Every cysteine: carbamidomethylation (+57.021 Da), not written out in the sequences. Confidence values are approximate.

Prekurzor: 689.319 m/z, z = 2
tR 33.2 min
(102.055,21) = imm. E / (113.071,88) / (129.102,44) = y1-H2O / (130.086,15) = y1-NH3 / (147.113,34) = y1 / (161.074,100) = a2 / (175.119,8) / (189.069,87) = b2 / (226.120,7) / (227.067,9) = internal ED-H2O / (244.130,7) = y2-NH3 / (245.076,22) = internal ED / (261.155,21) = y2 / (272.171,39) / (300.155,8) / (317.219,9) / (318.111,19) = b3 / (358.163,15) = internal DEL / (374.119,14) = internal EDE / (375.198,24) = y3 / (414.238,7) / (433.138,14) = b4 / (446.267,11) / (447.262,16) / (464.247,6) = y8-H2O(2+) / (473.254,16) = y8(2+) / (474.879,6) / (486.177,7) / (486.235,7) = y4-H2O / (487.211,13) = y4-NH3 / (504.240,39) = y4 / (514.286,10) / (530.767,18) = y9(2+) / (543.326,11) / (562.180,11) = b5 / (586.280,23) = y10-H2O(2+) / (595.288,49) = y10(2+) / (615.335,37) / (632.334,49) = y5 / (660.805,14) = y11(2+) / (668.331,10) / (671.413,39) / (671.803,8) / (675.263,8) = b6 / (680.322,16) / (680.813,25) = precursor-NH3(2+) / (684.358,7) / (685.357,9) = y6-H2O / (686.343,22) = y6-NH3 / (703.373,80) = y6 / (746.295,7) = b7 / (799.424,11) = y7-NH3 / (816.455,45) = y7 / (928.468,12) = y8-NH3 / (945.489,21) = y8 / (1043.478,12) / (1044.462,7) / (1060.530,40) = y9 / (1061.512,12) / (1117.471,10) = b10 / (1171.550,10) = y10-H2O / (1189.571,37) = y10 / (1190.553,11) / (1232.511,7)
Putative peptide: GMEDELAKENNK (confidence 99%)
Modified residues: none | Theoretical neutral mass: 1376.6242 Da | Share of listed intensity explained: 72% | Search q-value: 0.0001 | Taxon: Marchantia polymorpha | Precursor neutral mass: 1376.623 Da | Order taken from the database: none

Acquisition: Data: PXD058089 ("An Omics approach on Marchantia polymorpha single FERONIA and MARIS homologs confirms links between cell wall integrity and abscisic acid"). The sample comes from Marchantia polymorpha. Sample details: run type: fraction series; material: thallus with rhizoids; pooled conditions: Tak-1, Tak-2, Mpfer-1, Mpmri-1; extract: strong cation exchange fractionation; fraction: SCX fraction 6. Peptides were generated by digestion with trypsin. Tandem mass spectra were obtained on Q Exactive Plus by means of HCD fragmentation.